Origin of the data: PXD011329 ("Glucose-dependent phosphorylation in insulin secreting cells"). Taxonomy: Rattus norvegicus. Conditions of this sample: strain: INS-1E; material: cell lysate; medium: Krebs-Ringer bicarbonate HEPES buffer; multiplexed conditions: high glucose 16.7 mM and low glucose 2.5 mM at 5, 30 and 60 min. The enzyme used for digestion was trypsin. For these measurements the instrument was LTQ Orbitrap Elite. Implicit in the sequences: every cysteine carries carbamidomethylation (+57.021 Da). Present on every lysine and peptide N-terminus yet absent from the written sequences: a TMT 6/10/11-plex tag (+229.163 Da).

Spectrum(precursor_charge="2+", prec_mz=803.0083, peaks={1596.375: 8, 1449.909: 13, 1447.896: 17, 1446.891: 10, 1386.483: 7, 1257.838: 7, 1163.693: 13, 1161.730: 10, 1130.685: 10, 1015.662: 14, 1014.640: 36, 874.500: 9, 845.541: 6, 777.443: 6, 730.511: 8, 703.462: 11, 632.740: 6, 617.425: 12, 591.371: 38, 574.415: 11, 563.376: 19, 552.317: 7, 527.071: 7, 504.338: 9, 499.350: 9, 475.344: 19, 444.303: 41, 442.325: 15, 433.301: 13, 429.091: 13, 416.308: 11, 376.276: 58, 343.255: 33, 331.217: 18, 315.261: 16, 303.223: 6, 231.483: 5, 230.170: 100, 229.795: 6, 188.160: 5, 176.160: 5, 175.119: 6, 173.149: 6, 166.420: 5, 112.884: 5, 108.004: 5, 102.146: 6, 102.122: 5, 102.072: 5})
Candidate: TLFPLTEVVK
Probability correct: 0.99
Other contenders: none close
Modified residues: only the fixed ones | Theoretical neutral mass: 1603.9955 Da | Precursor error: +4.1 ppm | Bond coverage: 7 of 9 | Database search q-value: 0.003 | Organism: Rattus norvegicus | Observed mass: 1604.002 Da | Residues whose order the peaks leave open: P4-T6
Peak annotations: 230.170 intact tag; 303.223 a1; 331.217 b1; 376.276 y1; 416.308 a2; 444.303 b2; 475.344 y2; 563.376 a3; 574.415 y3; 591.371 b3; 703.462 y4; 1014.640 y7; 1130.685 b8